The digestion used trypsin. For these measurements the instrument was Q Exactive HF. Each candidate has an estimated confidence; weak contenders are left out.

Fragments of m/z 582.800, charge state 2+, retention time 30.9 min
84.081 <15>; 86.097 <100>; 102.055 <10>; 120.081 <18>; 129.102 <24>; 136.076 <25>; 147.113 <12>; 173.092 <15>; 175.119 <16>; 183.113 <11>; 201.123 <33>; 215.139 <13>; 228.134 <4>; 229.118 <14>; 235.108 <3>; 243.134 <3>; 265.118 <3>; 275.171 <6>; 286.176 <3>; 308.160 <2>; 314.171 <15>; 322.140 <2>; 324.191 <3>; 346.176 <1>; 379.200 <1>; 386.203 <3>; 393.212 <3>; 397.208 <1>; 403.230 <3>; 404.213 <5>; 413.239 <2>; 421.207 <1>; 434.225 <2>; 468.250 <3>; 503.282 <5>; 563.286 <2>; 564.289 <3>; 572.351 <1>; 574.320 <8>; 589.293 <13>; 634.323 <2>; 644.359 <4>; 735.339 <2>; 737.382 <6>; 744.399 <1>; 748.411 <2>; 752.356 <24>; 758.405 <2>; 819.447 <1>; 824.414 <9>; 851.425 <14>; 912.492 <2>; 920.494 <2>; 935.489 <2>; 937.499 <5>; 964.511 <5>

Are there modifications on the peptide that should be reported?
Negative.

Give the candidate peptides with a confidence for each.
AEIVYGEIDR (prob. 99%)

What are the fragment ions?
immonium L/I at 86.10, immonium Y at 136.08, y6 at 752.36, y1 at 175.12, b3 at 314.17, a2 at 173.09, y7 at 851.43, y5 at 589.29, internal EI-CO at 215.14, immonium E at 102.06, y8 at 964.51, a3 at 286.18, internal EI at 243.13, y3-NH3 at 386.20, y3 at 403.23, b4 at 413.24
Likely co-fragmented peptide: EVLSYAVEAGK [z=2] - y1 at 147.11, b2 at 229.12, y3 at 275.17, y4 at 404.21, y5 at 503.28, y6 at 574.32, y7 at 737.38, y8 at 824.41, y9 at 937.50